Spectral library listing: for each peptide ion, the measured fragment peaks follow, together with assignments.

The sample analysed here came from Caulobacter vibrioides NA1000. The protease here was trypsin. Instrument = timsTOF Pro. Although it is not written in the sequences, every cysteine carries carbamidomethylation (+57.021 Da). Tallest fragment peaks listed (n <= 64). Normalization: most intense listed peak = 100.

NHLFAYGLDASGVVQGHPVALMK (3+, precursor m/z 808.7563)
[
{215.140, 11}
{236.151, 6}
{252.111, 16} "b2"
{253.108, 11}
{314.167, 8}
{332.192, 6}
{347.184, 8} "b3-H2O"
{365.192, 36} "b3"
{374.211, 6} "y3-NH3"
{385.165, 9}
{389.179, 6}
{393.229, 7}
{414.268, 8}
{431.193, 5}
{444.737, 7}
{466.207, 6}
{485.258, 6}
{492.258, 10}
{496.238, 8}
{512.262, 36} "b4"
{516.254, 13} "b9 2+"
{534.768, 6}
{540.301, 10} "y10 2+"
{552.278, 11}
{552.753, 8}
{583.299, 8} "b5"
{591.822, 6}
{614.789, 20} "b12-H2O 2+"
{618.345, 12} "y12 2+"
{650.846, 6}
{652.309, 6}
{658.390, 23} "y6"
{687.823, 14}
{733.356, 8}
{746.367, 18} "b6"
{760.396, 11}
{765.403, 10}
{770.733, 12} "y22 3+"
{797.742, 7}
{801.387, 12}
{803.754, 11}
{810.372, 8}
{811.439, 11} "y16 2+"
{811.460, 5}
{842.397, 6}
{852.468, 8} "y8"
{853.482, 15}
{913.968, 6}
{922.456, 10}
{937.189, 6}
{948.510, 7}
{958.505, 8}
{980.527, 17} "y9"
{1006.197, 11}
{1075.058, 10}
{1080.607, 13}
{1598.776, 22}
{1616.771, 100}
{1617.853, 68}
{1912.964, 16} "y19"
{2060.060, 25} "y20"
{2173.142, 20} "y21"
{2176.163, 17}
{2423.242, 88}
]
ID confidence: 0.99